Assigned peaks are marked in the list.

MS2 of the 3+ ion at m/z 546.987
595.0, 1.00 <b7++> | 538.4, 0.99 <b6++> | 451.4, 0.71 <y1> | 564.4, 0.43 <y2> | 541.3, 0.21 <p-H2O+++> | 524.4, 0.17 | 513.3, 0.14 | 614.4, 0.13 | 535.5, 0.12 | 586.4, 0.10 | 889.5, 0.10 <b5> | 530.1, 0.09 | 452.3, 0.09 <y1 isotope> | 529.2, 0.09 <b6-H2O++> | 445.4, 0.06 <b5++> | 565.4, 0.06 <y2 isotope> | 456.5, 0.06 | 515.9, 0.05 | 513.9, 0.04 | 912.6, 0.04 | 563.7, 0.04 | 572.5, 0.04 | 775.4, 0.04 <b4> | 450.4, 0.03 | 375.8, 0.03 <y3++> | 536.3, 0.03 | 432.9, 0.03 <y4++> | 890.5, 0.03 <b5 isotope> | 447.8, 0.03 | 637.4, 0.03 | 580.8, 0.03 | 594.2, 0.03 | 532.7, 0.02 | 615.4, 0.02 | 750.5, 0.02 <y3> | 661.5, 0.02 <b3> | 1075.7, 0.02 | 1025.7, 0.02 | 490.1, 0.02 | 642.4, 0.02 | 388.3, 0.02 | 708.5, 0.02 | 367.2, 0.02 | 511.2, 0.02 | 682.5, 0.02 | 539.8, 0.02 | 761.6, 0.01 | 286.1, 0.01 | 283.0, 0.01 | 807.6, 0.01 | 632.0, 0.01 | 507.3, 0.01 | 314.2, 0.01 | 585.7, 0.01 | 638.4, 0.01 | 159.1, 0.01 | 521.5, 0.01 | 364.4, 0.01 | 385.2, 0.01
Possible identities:
1. [TMTpro]-ENLNNWIK[TMTpro] (good, 95%)
Formula: C62[13C]14H121N15[15N]4O20
Explained intensity: 71%
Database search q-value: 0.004
Protein match: Guanine nucleotide-binding protein-like 3 homolog (Ns1, Q8MT06)
Protein positions: 197-204
Taxon: Drosophila melanogaster
Precursor neutral mass: 1637.939 Da
Residues whose order the peaks leave open: E1-L3

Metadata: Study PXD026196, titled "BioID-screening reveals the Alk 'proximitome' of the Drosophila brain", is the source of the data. Sample: Drosophila melanogaster. Recorded for this sample: material: larval brain; extract: streptavidin pull-down of biotinylated proteins. The proteins had been digested by trypsin. Precursors were fragmented using CID; instrument: Orbitrap Fusion Lumos. The fragment scans are low resolution (about ±0.5 m/z).